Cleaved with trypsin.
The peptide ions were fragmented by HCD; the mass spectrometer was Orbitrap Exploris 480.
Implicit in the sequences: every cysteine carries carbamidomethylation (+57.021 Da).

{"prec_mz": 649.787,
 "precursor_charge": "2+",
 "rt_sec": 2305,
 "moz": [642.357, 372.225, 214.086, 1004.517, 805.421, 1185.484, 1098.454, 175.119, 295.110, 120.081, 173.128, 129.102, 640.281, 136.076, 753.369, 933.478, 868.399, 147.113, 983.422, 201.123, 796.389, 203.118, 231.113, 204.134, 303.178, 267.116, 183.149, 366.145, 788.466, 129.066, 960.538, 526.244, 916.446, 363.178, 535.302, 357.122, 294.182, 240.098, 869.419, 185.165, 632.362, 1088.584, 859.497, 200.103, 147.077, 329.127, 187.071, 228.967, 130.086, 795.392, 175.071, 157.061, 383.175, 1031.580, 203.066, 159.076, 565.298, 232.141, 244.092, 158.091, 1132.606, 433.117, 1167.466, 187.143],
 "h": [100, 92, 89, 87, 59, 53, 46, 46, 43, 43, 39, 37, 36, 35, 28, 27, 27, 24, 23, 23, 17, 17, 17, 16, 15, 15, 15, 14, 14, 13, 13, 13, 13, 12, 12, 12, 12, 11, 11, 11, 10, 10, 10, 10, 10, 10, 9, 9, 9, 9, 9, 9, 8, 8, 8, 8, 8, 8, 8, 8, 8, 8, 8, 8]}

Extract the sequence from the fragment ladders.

Taking the precursor at m/z 649.787 with its charge of 2+, we get a neutral mass of 1297.559 Da.

From a start of water plus a proton (19.018), the y ions read from the C-terminal end:
y1 175.119: +156.101 = R
y3 363.178: +188.059 = a mass that would fit G + M
y4 526.244: +163.066 = Y
y5 640.281: +114.037 = N
y6 753.369: +113.088 = L/I
y7 868.399: +115.030 = D
y8 983.422: +115.023 = D
y9 1098.454: +115.032 = D
y10 1185.484: +87.030 = S
Gap between the last y ion and the whole peptide (MH+): 113.08 = L/I

That gives LSDDDLNY[gap 188.059]R; these steps do not settle the rest. L = Leu or Ile.

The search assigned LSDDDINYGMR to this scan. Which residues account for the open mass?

The gap of 188.059 is GM, calculated 188.062.
The peptide's calculated mass is 1297.561 Da.

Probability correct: 99%
Peak identities:
y1	175.119
y3	363.178
y4	526.244
y5	640.281
y6	753.369
y7	868.399
y8	983.422
y9	1098.454
y10	1185.484
b2	201.123
y1-NH3	158.091
y10-H2O	1167.466
a2	173.128
internal SDDD	433.117
imm. Y	136.076
Likely interfering peptide: FM(ox)AQYPIEAGR/2 at m/z 649.81, with y2 232.141, b2 295.110, y3 303.178, y6 642.357, y7 805.421, y8 933.478, y9 1004.517